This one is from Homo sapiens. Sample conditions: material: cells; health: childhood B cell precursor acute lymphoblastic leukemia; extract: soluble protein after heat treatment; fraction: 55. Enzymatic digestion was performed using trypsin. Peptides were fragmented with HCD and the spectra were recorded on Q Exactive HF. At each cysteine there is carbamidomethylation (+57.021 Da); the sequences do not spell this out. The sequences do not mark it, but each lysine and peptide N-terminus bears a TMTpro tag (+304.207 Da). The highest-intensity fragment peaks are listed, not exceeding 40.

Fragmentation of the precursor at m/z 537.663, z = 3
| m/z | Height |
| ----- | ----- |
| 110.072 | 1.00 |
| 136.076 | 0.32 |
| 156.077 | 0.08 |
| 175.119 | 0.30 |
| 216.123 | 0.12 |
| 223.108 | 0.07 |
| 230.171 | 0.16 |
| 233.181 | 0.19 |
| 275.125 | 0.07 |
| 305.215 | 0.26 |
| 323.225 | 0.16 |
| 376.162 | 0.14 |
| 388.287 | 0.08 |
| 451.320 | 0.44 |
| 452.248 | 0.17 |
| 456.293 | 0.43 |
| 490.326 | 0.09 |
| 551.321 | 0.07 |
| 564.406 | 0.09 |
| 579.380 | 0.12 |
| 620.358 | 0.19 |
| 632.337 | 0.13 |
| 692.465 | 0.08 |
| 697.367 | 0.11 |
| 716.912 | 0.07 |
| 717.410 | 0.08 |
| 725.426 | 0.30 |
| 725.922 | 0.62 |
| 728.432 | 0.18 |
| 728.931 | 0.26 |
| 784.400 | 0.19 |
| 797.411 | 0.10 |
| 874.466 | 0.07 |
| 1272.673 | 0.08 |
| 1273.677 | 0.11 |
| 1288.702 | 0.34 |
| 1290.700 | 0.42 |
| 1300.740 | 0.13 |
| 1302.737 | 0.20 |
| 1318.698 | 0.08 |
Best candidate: KLELSE[Methyl]NR
ID confidence: long shot, 35%
Precursor neutral mass: 1609.967 Da
Assigned peaks:
y1 175.119
whole tag 305.215
y5 632.337
b3++ 490.326
y7 874.466